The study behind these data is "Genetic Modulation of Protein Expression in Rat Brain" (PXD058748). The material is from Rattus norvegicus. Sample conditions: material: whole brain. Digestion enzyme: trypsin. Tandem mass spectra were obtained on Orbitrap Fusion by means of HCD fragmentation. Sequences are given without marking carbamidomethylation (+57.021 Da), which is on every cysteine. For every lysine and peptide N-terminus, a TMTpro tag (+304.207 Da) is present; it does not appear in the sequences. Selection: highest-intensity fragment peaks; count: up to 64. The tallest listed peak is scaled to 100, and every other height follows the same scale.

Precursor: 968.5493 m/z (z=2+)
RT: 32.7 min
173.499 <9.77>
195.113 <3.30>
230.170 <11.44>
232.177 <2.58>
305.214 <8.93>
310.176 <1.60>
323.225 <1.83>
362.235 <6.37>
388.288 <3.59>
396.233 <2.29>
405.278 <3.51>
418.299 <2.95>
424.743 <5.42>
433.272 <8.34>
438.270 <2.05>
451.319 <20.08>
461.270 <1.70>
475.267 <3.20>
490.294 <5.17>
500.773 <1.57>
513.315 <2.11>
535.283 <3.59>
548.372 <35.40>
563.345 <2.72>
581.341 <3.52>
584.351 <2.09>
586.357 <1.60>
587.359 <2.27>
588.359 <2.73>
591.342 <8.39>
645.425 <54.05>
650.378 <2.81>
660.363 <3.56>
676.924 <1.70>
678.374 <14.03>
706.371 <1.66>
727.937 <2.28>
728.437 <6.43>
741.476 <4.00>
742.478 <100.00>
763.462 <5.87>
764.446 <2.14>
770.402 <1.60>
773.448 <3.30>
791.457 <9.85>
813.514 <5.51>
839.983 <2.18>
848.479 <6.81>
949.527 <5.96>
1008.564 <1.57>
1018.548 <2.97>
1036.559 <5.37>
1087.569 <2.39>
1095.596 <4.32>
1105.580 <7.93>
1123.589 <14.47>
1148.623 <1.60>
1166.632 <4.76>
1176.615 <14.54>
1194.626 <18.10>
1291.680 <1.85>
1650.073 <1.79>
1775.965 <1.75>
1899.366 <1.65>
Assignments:
451.319,y1
548.372,y2
645.425,y3
742.478,y4
813.514,y5
362.235,b1
433.272,b2
490.294,b3
591.342,b4
678.374,b5
791.457,b6
848.479,b7
949.527,b8
1036.559,b9
1123.589,b10
1194.626,b11
1291.680,b12
660.363,b5-H2O
773.448,b6-H2O
1018.548,b9-H2O
1105.580,b10-H2O
1176.615,b11-H2O
405.278,a2
563.345,a4
650.378,a5
763.462,a6
1008.564,a9
1095.596,a10
1166.632,a11
195.113,int. PP
305.214,cleaved tag
Candidates, best first:
1) GAGTSLGTSSAPPPK (0.99)
Mods: only the fixed ones
Elemental formula: C72[13C]14H144N18[15N]4O27
Theoretical neutral mass: 1935.0922 Da
Error: -4.2 ppm
Neutral mass: 1935.084 Da
Order taken from the database: none